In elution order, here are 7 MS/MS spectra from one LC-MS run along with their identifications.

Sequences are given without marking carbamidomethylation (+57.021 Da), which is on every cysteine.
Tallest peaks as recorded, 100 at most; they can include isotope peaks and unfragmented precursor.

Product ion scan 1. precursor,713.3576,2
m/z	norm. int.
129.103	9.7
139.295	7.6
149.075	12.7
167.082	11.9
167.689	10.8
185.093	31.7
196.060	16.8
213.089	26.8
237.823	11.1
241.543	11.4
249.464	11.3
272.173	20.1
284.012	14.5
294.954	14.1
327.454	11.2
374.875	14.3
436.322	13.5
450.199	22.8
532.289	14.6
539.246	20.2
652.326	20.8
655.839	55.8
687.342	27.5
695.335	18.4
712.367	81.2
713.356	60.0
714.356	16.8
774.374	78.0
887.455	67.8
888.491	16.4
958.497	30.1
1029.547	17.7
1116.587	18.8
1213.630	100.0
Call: DPPSAALSGEGATPR (confident, 99%)
Matched intensity: 65%; Protein match: Period circadian protein homolog 1 (PER1, O15534); Order not shown by the fragments: G9-T13, P14-R15
Annotated peaks: 185.093 a2+; 213.089 b2+; 272.173 y2+; 450.199 b5-H2O+; 539.246 b6+; 652.326 b7+; 655.839 y14++; 687.342 y7+; 713.356 precursor++; 774.374 y8+; 887.455 y9+; 958.497 y10+; 1029.547 y11+; 1116.587 y12+; 1213.630 y13+

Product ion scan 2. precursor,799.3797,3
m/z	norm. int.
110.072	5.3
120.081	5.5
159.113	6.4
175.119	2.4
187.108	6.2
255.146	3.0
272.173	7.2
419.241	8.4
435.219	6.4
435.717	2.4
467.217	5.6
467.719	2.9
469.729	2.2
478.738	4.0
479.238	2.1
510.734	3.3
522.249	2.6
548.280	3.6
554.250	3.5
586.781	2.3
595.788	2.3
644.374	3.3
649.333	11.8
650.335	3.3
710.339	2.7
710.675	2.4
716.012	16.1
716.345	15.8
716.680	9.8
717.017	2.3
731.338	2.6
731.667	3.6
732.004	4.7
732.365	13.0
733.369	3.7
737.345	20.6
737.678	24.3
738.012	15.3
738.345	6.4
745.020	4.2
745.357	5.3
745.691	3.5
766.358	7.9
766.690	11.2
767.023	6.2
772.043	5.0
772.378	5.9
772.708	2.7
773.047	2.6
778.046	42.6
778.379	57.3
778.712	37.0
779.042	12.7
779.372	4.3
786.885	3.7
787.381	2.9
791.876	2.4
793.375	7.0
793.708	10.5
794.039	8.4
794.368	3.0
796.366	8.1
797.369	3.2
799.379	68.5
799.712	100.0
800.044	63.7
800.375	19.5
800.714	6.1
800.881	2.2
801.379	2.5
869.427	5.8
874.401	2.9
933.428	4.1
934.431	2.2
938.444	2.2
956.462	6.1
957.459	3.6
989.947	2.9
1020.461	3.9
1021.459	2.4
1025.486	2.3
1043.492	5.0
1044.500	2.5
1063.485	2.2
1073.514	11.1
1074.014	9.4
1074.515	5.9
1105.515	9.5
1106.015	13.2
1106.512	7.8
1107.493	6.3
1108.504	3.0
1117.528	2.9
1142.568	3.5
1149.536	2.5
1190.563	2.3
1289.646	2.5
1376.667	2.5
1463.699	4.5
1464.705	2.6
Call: VSPGTRPTAMGSFSSHM[Oxidation]TEFPR (confident, 99%)
Matched intensity: 83%; Protein match: Basic helix-loop-helix ARNT-like protein 2 (BMAL2, Q8WYA1); Order not shown by the fragments: P3-S12
Annotated peaks: 110.072 Imm-H; 120.081 Imm-F; 159.113 a2+; 175.119 y1+; 187.108 b2+; 255.146 y2-NH3+; 272.173 y2+; 419.241 y3+; 435.219 y7-CH4SO++; 435.717 y7-CH4SO++ isotope; 467.217 y7++; 467.719 y7++ isotope; 478.738 y8-CH4SO++; 479.238 y8-CH4SO++ isotope; 510.734 y8++; 522.249 y9-CH4SO++; 548.280 y4+; 554.250 y9++; 649.333 y5+; 650.335 y5+ isotope; 737.345 y20+++; 737.678 y20+++ isotope; 738.012 y20+++ 2nd isotope; 738.345 y20+++ 3rd isotope; 766.358 y21+++; 766.690 y21+++ isotope; 767.023 y21+++ 2nd isotope; 778.046 precursor-CH4SO+++; 778.379 precursor-CH4SO+++ isotope; 778.712 precursor-CH4SO+++ 2nd isotope; 779.042 precursor-CH4SO+++ 3rd isotope; 791.876 b16-H2O++; 793.375 precursor-H2O+++; 793.708 precursor-H2O+++ isotope; 794.039 precursor-H2O+++ 2nd isotope; 794.368 precursor-H2O+++ 3rd isotope; 796.366 y6+; 797.369 y6+ isotope; 799.379 precursor+++; 799.712 precursor+++ isotope; 800.044 precursor+++ 2nd isotope; 800.375 precursor+++ 3rd isotope; 869.427 y7-CH4SO+; 874.401 b17++; 933.428 y7+; 934.431 y7+ isotope; 956.462 y8-CH4SO+; 957.459 y8-CH4SO+ isotope; 1020.461 y8+; 1021.459 y8+ isotope; 1043.492 y9-CH4SO+; 1044.500 y9-CH4SO+ isotope; 1073.514 y20-CH4SO++; 1074.014 y20-CH4SO++ isotope; 1074.515 y20-CH4SO++ 2nd isotope; 1105.515 y20++; 1106.015 y20++ isotope; 1106.512 y20++ 2nd isotope; 1107.493 y9+; 1108.504 y9+ isotope; 1142.568 b12+; 1190.563 y10-CH4SO+; 1289.646 b13+; 1376.667 b14+; 1463.699 b15+; 1464.705 b15+ isotope

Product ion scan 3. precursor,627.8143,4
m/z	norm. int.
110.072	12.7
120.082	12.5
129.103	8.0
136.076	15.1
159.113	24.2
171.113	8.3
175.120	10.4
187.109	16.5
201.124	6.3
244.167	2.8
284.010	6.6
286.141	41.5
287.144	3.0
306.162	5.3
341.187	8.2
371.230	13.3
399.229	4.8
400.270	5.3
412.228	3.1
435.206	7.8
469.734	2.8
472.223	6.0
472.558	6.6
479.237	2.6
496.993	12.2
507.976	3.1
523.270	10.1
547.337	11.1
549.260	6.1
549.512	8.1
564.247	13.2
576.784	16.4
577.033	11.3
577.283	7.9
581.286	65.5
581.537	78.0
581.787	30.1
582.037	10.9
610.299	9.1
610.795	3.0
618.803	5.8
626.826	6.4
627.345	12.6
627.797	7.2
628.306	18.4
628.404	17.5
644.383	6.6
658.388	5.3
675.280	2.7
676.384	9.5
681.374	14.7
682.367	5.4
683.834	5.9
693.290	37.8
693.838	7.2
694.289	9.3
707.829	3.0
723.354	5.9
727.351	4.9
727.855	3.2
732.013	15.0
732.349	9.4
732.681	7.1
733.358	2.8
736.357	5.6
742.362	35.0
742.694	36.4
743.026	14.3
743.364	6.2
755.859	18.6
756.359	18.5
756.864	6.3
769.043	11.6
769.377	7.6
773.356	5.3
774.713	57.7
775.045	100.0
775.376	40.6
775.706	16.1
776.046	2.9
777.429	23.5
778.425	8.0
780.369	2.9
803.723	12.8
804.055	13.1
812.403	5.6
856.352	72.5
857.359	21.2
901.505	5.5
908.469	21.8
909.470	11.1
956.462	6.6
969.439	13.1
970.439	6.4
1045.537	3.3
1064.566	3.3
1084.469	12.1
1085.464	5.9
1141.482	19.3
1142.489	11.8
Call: VSPGTRPTAMGSFSSHMTEFPRK (confident, 99%)
Matched intensity: 55%; Protein match: Basic helix-loop-helix ARNT-like protein 2 (BMAL2, Q8WYA1); Order not shown by the fragments: T5-M10, P21-K23
Annotated peaks: 110.072 Imm-H; 120.082 Imm-F; 129.103 y1-H2O+; 159.113 a2+; 187.109 b2+; 341.187 b4+; 400.270 y3+; 523.270 y8++; 547.337 y4+; 581.286 y21++++; 581.537 y21++++ isotope; 581.787 y21++++ 2nd isotope; 582.037 y21++++ 3rd isotope; 610.299 y10++; 610.795 y10++ isotope; 676.384 y5+; 683.834 y11++; 723.354 y19+++; 727.351 y12++; 727.855 y12++ isotope; 742.362 y20+++; 742.694 y20+++ isotope; 743.026 y20+++ 2nd isotope; 743.364 y20+++ 3rd isotope; 755.859 y13++; 756.359 y13++ isotope; 756.864 y13++ 2nd isotope; 774.713 y21+++; 775.045 y21+++ isotope; 775.376 y21+++ 2nd isotope; 775.706 y21+++ 3rd isotope; 777.429 y6+; 778.425 y6+ isotope; 803.723 y22+++; 804.055 y22+++ isotope; 908.469 y7+; 909.470 y7+ isotope; 1045.537 y8+

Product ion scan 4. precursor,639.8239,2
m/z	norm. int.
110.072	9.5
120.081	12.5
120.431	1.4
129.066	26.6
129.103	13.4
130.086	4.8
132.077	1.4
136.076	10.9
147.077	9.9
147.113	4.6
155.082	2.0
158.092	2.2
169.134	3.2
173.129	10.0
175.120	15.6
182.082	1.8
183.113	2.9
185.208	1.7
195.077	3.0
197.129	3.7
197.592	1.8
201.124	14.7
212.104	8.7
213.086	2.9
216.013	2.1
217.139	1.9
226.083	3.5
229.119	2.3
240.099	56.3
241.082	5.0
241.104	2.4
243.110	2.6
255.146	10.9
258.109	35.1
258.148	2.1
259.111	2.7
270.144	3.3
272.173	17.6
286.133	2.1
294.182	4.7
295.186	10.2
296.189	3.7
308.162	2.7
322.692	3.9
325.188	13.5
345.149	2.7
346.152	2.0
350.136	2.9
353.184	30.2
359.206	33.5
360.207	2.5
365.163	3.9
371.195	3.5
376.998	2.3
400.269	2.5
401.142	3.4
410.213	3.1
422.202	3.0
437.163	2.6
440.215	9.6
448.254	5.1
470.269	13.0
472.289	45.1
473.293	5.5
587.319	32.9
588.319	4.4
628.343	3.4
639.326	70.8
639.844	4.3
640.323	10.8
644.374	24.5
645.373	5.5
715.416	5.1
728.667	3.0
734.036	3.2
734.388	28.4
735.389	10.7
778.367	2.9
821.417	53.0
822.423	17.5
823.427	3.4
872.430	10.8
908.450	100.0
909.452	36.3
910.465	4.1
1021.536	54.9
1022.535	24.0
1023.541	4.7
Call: EQLSSFDISPR (confident, 99%)
Matched intensity: 66%; Protein match: Basic helix-loop-helix ARNT-like protein 2 (BMAL2, Q8WYA1); Order not shown by the fragments: E1-Q2
Annotated peaks: 120.081 Imm-F; 158.092 y1-NH3+; 173.129 internal-LS-CO; 175.120 y1+; 183.113 internal-LS-H2O; 201.124 internal-LS; 229.119 internal-DI; 240.099 b2-H2O+; 241.082 b2-NH3+; 241.104 b2-H2O+ isotope; 255.146 y2-NH3+; 258.109 b2+; 259.111 b2+ isotope; 272.173 y2+; 350.136 internal-SFD; 353.184 b3-H2O+; 359.206 y3+; 360.207 y3+ isotope; 371.195 b3+; 440.215 b4-H2O+; 472.289 y4+; 473.293 y4+ isotope; 587.319 y5+; 588.319 y5+ isotope; 734.388 y6+; 735.389 y6+ isotope; 821.417 y7+; 822.423 y7+ isotope; 823.427 y7+ 2nd isotope; 908.450 y8+; 909.452 y8+ isotope; 1021.536 y9+; 1022.535 y9+ isotope; 1023.541 y9+ 2nd isotope

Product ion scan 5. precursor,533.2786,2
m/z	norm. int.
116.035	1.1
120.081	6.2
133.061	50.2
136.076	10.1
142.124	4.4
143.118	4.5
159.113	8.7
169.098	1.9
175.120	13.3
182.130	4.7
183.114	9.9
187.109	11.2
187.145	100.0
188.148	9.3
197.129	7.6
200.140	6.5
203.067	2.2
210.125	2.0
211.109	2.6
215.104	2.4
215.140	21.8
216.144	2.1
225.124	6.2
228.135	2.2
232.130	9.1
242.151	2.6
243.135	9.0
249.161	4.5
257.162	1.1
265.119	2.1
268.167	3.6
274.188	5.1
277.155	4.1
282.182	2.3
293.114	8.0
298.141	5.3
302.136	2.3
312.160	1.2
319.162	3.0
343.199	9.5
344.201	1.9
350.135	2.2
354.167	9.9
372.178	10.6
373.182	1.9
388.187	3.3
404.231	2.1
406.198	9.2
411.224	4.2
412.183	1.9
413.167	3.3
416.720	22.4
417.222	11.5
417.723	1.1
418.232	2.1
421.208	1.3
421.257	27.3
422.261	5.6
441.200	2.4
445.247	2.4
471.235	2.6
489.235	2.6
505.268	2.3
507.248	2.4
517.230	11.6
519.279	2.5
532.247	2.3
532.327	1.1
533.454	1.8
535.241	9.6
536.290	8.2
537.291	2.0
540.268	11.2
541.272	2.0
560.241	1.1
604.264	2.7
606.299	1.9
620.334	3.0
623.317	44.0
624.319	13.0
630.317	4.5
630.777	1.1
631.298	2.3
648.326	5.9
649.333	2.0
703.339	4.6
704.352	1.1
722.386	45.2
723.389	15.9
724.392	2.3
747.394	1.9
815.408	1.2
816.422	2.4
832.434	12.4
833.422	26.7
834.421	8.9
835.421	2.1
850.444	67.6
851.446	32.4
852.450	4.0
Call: TIQVSDFVR isolated at M+1 (fairly confident, 90%)
Matched intensity: 66%; Protein match: Peptidyl-prolyl cis-trans isomerase FKBP9 (FKBP9, O95302); Order not shown by the fragments: T1-I2
Annotated peaks: 120.081 Imm-F; 159.113 internal-VS-CO; 169.098 internal-VS-H2O; 175.120 y1+; 187.109 internal-VS; 187.145 a2+; 188.148 a2+ isotope; 197.129 b2-H2O+; 200.140 internal-QV-CO; 203.067 internal-SD; 215.140 b2+; 216.144 b2+ isotope; 228.135 internal-QV; 242.151 internal-IQ; 257.162 y2-NH3+; 274.188 y2+; 302.136 internal-VSD; 312.160 y5++; 343.199 b3+; 344.201 b3+ isotope; 350.135 internal-SDF; 404.231 y3-NH3+; 416.720 y7-H2O++; 417.222 y7-H2O++ isotope; 417.723 y7-H2O++ 2nd isotope; 421.257 y3+; 422.261 y3+ isotope; 536.290 y4+; 537.291 y4+ isotope; 623.317 y5+; 624.319 y5+ isotope; 722.386 y6+; 723.389 y6+ isotope; 724.392 y6+ 2nd isotope; 832.434 y7-H2O+; 833.422 y7-NH3+; 834.421 y7-NH3+ isotope; 835.421 y7-NH3+ 2nd isotope; 850.444 y7+; 851.446 y7+ isotope; 852.450 y7+ 2nd isotope

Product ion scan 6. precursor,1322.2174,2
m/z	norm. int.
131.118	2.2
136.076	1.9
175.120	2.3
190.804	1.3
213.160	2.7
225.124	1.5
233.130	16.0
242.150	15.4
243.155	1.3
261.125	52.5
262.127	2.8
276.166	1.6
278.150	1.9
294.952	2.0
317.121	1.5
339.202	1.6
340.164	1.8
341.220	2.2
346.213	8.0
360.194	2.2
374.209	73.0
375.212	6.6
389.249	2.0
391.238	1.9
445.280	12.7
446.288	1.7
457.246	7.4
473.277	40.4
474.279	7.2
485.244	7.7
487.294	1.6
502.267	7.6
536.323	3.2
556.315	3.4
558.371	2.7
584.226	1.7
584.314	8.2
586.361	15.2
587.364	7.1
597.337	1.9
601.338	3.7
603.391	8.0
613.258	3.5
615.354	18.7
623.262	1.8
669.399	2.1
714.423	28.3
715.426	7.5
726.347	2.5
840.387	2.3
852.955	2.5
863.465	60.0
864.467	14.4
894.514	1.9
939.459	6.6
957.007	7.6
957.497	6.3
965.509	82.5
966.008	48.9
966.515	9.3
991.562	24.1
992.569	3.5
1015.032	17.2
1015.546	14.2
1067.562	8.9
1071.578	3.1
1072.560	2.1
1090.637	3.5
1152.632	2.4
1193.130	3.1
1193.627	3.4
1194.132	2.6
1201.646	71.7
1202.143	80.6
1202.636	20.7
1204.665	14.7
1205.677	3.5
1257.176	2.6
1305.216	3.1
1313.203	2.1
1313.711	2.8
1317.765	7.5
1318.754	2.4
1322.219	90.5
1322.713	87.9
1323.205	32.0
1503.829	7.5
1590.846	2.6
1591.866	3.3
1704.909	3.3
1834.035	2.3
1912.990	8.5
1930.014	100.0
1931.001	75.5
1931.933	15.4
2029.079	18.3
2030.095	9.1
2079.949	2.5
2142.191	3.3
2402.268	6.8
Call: LQPYIVPQNSGEINVKPTEFITR (confident, 99%)
Matched intensity: 88%; Protein match: Basic helix-loop-helix ARNT-like protein 2 (BMAL2, Q8WYA1); Order not shown by the fragments: L1-Q2, P7-Q8, G11-E12, P17-E19
Annotated peaks: 136.076 Imm-Y; 175.120 y1+; 213.160 internal-IV; 225.124 b2-NH3+; 233.130 internal-PY-CO; 242.150 b2+; 243.155 b2+ isotope; 261.125 internal-PY; 262.127 internal-PY isotope; 276.166 y2+; 339.202 b3+; 340.164 internal-PQN; 374.209 internal-PYI; 375.212 internal-PYI isotope; 389.249 y3+; 473.277 internal-PYIV; 474.279 internal-PYIV isotope; 485.244 b4-NH3+; 502.267 b4+; 536.323 y4+; 597.337 b5-H2O+; 613.258 internal-PQNSGE; 615.354 b5+; 714.423 b6+; 715.426 b6+ isotope; 852.955 y15++; 863.465 y7+; 864.467 y7+ isotope; 957.007 y17-NH3++; 965.509 y17++; 966.008 y17++ isotope; 966.515 y17++ 2nd isotope; 991.562 y8+; 992.569 y8+ isotope; 1015.032 y18++; 1071.578 y19++; 1090.637 y9+; 1193.130 y21-NH3++; 1193.627 y21-NH3++ isotope; 1194.132 y21-NH3++ 2nd isotope; 1201.646 y21++; 1202.143 y21++ isotope; 1202.636 y21++ 2nd isotope; 1204.665 y10+; 1205.677 y10+ isotope; 1257.176 y22-NH3++; 1313.203 precursor-H2O++; 1313.711 precursor-H2O++ isotope; 1317.765 y11+; 1322.219 precursor++; 1322.713 precursor++ isotope; 1323.205 precursor++ 2nd isotope; 1503.829 y13+; 1590.846 y14+; 1704.909 y15+; 1912.990 y17-NH3+; 1930.014 y17+; 1931.001 y17+ isotope; 2029.079 y18+; 2030.095 y18+ isotope; 2142.191 y19+; 2402.268 y21+

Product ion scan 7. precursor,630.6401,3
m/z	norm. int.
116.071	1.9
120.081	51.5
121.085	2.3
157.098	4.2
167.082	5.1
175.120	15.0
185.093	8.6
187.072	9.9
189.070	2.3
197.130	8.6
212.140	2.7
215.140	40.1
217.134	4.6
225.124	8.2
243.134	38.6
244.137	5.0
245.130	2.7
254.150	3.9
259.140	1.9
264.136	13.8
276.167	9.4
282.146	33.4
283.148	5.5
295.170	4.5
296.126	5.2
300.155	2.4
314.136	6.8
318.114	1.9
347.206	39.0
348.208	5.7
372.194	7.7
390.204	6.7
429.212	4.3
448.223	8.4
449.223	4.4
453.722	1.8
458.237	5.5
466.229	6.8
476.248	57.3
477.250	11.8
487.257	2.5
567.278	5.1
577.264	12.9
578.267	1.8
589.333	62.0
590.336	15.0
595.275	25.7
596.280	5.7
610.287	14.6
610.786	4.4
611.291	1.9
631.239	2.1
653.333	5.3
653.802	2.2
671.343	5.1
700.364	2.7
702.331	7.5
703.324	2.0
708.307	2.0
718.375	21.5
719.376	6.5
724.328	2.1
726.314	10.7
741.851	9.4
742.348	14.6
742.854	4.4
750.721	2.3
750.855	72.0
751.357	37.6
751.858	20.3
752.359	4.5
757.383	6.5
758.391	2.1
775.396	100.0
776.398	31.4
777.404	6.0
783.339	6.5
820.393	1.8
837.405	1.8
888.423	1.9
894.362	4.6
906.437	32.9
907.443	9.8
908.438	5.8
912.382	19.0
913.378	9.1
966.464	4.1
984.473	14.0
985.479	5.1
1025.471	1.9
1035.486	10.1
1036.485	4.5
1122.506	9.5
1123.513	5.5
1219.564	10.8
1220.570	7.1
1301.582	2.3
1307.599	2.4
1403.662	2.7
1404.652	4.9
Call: ELFPPSPSEMGELEATR (confident, 99%)
Matched intensity: 90%; Protein match: Basic helix-loop-helix ARNT-like protein 2 (BMAL2, Q8WYA1); Order not shown by the fragments: E1-L2
Annotated peaks: 120.081 Imm-F; 121.085 Imm-F isotope; 157.098 internal-PS-CO; 167.082 internal-PS-H2O; 175.120 y1+; 185.093 internal-PS; 187.072 internal-GE; 189.070 internal-MG; 215.140 a2+; 217.134 internal-FP-CO; 225.124 b2-H2O+; 243.134 b2+; 244.137 b2+ isotope; 245.130 internal-FP; 259.140 y2-NH3+; 264.136 internal-PPS-H2O; 276.167 y2+; 282.146 internal-PPS; 283.148 internal-PPS isotope; 295.170 y5++; 296.126 internal-PSE-H2O; 300.155 internal-GEL; 314.136 internal-PSE; 318.114 internal-EMG; 347.206 y3+; 348.208 y3+ isotope; 372.194 b3-H2O+; 390.204 b3+; 429.212 internal-FPPS; 453.722 y8++; 458.237 y4-H2O+; 466.229 internal-PPSPS; 476.248 y4+; 477.250 y4+ isotope; 487.257 b4+; 589.333 y5+; 590.336 y5+ isotope; 595.275 internal-PPSPSE; 596.280 internal-PPSPSE isotope; 610.287 y11++; 610.786 y11++ isotope; 611.291 y11++ 2nd isotope; 631.239 internal-PSEMGE; 653.333 b6-H2O+; 653.802 y12++; 671.343 b6+; 700.364 y6-H2O+; 702.331 y13++; 718.375 y6+; 719.376 y6+ isotope; 741.851 y14-H2O++; 742.348 y14-NH3++; 742.854 y14-NH3++ isotope; 750.855 y14++; 751.357 y14++ isotope; 751.858 y14++ 2nd isotope; 752.359 y14++ 3rd isotope; 757.383 y7-H2O+; 758.391 y7-H2O+ isotope; 775.396 y7+; 776.398 y7+ isotope; 777.404 y7+ 2nd isotope; 888.423 y8-H2O+; 906.437 y8+; 907.443 y8+ isotope; 908.438 y8+ 2nd isotope; 966.464 b9-H2O+; 984.473 b9+; 985.479 b9+ isotope; 1035.486 y9+; 1036.485 y9+ isotope; 1122.506 y10+; 1123.513 y10+ isotope; 1219.564 y11+; 1220.570 y11+ isotope; 1301.582 b12+; 1403.662 y13+

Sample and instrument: The biological source of the sample is Homo sapiens. The digesting enzyme was trypsin. Fragment ions were generated by HCD.